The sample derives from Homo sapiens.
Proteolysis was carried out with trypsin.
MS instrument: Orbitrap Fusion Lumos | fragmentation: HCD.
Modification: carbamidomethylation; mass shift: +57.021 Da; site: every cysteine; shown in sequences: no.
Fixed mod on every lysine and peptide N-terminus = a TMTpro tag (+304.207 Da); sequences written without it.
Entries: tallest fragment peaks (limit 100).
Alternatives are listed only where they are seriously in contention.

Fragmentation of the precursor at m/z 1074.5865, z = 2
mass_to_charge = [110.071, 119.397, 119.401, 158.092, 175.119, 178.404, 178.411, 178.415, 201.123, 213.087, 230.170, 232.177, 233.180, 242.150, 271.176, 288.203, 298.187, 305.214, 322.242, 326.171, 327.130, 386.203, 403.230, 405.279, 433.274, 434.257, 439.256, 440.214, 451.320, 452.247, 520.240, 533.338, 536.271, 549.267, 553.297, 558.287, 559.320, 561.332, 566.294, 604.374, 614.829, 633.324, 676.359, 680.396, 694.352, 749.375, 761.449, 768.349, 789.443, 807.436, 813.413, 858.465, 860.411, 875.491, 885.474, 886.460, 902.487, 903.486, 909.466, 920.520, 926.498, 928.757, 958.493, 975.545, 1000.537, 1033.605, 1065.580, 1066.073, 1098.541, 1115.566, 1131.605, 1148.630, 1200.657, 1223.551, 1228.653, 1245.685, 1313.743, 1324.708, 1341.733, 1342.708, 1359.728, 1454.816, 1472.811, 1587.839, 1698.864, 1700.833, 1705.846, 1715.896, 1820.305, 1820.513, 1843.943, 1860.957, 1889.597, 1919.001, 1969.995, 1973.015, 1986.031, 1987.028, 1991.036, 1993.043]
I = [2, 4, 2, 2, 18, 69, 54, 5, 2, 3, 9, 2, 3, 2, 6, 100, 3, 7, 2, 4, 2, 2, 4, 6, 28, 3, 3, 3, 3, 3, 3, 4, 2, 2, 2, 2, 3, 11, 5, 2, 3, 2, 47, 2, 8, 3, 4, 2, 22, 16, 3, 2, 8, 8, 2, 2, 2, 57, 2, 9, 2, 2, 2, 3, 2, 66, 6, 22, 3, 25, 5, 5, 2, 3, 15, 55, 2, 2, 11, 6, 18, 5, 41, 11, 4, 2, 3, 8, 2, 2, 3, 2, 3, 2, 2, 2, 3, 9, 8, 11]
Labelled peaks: {"175.119": "y1 +R", "288.203": "y2 +I", "403.230": "y3 +D", "566.294": "y4 +Y", "694.352": "y5 +Q", "807.436": "y6 +L", "920.520": "y7 +I", "1033.605": "y8 +L", "1148.630": "y9 +D", "1245.685": "y10 +P", "1359.728": "y11 +N", "1472.811": "y12 +L", "1587.839": "y13 +D", "1715.896": "y14 +Q", "433.274": "b1 +Q", "561.332": "b2 +Q", "676.359": "b3 +D", "789.443": "b4 +L", "903.486": "b5 +N", "1000.537": "b6 +P", "1115.566": "b7 +D", "1228.653": "b8 +L", "1341.733": "b9 +I", "1454.816": "b10 +L", "1860.957": "b13 +QYD", "158.092": "y1-NH3", "271.176": "y2-NH3", "386.203": "y3-NH3", "549.267": "y4-NH3", "452.247": "y7-NH3++", "1131.605": "y9-NH3", "614.829": "y10-NH3++", "1342.708": "y11-NH3", "1698.864": "y14-NH3", "885.474": "b5-H2O", "886.460": "b5-NH3", "1098.541": "b7-NH3", "1324.708": "b9-NH3", "1843.943": "b13-NH3", "405.279": "a1", "533.338": "a2", "761.449": "a4", "875.491": "a5", "1200.657": "a8", "1313.743": "a9", "1065.580": "parent-H2O++", "1066.073": "parent-NH3++", "213.087": "internal PD", "242.150": "internal LQ", "326.171": "internal PDL", "327.130": "internal NPD", "439.256": "internal PDLI", "440.214": "internal DLNP", "520.240": "internal LQYD", "680.396": "internal PDLILQ", "305.214": "whole tag"}
Matches:
#1 QQDLNPDLILQYDIR [very high]
Mods: only the fixed ones; Elemental formula: C89[13C]7H155N23[15N]2O30; Theoretical neutral mass: 2147.1547 Da; Mass error: +1.7 ppm; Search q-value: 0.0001; Protein match: DNA polymerase alpha catalytic subunit (POLA1, P09884); Precursor neutral mass: 2147.158 Da